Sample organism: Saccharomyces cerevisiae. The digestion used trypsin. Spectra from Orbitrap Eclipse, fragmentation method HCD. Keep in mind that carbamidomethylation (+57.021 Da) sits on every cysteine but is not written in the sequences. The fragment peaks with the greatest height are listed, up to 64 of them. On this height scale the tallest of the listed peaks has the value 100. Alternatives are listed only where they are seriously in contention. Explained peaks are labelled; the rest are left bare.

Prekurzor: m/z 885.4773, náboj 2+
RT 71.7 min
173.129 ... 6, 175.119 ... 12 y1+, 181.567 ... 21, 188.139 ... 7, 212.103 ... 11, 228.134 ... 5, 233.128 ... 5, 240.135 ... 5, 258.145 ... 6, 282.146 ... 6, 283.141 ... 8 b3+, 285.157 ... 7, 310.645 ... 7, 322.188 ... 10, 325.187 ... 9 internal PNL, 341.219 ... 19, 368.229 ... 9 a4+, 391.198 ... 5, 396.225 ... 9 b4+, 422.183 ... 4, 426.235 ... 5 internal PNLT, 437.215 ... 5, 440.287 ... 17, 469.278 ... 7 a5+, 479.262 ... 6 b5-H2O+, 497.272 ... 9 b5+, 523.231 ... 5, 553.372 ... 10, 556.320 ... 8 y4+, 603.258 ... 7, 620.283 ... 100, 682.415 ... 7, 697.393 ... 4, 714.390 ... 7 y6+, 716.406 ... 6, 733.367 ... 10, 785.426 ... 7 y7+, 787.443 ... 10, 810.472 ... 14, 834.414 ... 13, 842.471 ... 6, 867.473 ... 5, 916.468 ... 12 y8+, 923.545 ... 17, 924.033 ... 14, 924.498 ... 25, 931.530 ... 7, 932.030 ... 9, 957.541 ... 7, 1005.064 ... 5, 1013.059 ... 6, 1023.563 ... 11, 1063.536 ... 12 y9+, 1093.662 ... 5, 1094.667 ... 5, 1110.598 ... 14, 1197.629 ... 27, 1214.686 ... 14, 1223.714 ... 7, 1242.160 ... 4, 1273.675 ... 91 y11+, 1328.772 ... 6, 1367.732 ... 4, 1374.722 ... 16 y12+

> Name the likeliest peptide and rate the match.
1. APNLTPLFMASAPNK(+42.01)R - high

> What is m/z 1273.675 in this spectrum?
At m/z 1273.675: y11+, corresponding to the last 11 residues (PLFMASAPNKR), charge 1+.